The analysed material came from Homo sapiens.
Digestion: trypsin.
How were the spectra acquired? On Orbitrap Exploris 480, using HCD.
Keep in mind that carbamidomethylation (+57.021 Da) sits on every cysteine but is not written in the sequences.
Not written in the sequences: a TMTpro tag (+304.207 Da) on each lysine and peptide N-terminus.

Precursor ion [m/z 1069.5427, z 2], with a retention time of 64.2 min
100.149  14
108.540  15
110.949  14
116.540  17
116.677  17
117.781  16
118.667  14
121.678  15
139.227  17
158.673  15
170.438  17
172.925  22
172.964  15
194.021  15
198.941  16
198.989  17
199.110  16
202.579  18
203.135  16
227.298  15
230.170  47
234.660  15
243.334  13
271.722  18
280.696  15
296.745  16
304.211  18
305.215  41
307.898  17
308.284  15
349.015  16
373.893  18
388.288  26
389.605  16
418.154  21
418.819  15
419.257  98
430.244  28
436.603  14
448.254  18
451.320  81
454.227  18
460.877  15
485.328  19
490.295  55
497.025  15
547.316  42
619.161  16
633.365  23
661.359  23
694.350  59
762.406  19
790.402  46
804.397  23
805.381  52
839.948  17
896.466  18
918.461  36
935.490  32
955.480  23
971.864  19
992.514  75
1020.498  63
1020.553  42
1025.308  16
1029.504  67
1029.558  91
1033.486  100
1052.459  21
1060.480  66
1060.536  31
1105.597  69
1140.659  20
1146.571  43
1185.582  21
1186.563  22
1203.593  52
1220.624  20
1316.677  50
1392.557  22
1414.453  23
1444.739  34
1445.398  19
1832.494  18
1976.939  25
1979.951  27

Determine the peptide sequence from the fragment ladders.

Neutral mass 2137.071 Da (precursor m/z 1069.5427, 2+).

y ladder, starting at 19.018 for water plus a proton, read from the C-terminus:
y1 451.320: +432.302 = K(+304.21)
y2 694.350: +243.030 = Y(+79.97)
y4 935.490: +241.140 = a gap (could be L/I + Q, in either order)
y5 992.514: +57.024 = G
y6 1105.597: +113.083 = L/I
y7 1220.624: +115.027 = D
How far from the last y ion to MH+? 917.45 = a gap, left open

Beginning at a proton (1.007), read the b ions from the N-terminus:
b1 419.257: +418.250 = N with the terminal +304.21
b2 490.295: +71.038 = A
b3 547.316: +57.021 = G
b4 661.359: +114.043 = N
b5 790.402: +129.043 = E
b6 918.461: +128.059 = Q
b7 1033.486: +115.025 = D
b8 1146.571: +113.085 = L/I
b9 1203.593: +57.022 = G
b10 1316.677: +113.084 = L/I
b11 1444.739: +128.062 = Q
From the last b ion up to MH+ less water: 675.33 = a gap, left open

The peptide assignment is NAGNEQDLGIQY(+79.97)K, for which the calculated mass is 2137.070 Da. Note that the steps do not separate L from I.

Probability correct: 0.99
Annotated peaks: whole tag at 305.215; b1+ at 419.257; y1+ at 451.320; b2+ at 490.295; b3+ at 547.316; a4+ at 633.365; b4+ at 661.359; y2+ at 694.350; a5+ at 762.406; b5+ at 790.402; y3-H2O+ at 804.397; y3-NH3+ at 805.381; b6+ at 918.461; y4+ at 935.490; y5+ at 992.514; prec-H3PO4++ at 1020.553; b7+ at 1033.486; prec-H2O++ at 1060.536; y6+ at 1105.597; b8+ at 1146.571; b9-H2O+ at 1185.582; b9-NH3+ at 1186.563; b9+ at 1203.593; y7+ at 1220.624; b10+ at 1316.677; b11+ at 1444.739